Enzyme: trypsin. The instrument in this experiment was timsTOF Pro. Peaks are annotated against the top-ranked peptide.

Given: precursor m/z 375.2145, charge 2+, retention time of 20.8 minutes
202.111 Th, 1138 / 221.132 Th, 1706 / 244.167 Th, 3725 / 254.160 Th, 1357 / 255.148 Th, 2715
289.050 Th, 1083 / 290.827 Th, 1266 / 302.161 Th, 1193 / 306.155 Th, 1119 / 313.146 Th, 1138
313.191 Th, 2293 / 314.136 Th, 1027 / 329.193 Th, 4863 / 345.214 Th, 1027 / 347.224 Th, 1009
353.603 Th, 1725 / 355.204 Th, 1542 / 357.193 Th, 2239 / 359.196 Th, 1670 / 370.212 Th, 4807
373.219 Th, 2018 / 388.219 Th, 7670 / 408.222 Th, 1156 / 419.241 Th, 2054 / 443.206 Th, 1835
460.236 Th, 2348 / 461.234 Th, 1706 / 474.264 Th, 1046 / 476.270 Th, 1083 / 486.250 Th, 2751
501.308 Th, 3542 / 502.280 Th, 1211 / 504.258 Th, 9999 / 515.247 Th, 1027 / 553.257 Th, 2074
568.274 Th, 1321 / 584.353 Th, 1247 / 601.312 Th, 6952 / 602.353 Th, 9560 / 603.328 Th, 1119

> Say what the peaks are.
221.13 (a(2)) | 244.17 (y(2)) | 313.19 (y(3)-H2O) | 370.21 (y(4)-H2O) | 388.22 (y(4)) | 501.31 (y(5)) | 602.35 (y(6))

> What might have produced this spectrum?
1) FTIGSPK - strong